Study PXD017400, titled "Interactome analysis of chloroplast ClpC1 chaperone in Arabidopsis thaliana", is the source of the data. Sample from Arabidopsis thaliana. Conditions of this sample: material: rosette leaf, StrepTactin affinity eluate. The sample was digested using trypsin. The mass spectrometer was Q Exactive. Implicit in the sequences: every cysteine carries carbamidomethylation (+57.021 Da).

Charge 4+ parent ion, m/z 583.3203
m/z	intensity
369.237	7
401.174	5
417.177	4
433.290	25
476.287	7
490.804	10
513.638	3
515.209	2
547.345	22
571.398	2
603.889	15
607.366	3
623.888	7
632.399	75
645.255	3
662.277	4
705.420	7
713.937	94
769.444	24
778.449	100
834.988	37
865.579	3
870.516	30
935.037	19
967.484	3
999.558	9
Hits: {"FNAEEAIEYGLIDKIVRPPR": "99%"}
Monoisotopic mass: 2329.2430 Da | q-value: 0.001 | Neutral mass: 2329.252 Da
Matched peaks:
778.449	y(13)^2+
713.937	y(12)^2+
632.399	y(11)^2+
834.988	y(14)^2+
870.516	y(15)^2+
433.290	y(7)^2+
769.444	y(13)-H2O^2+
547.345	y(9)^2+
935.037	y(16)^2+
603.889	y(10)^2+
490.804	y(8)^2+
999.558	y(17)^2+
369.237	y(6)^2+
476.287	y(12)^3+
623.888	y(11)-NH3^2+
705.420	y(12)-NH3^2+
662.277	b(6)
645.255	b(6)-NH3
865.579	y(7)
607.366	y(5)-NH3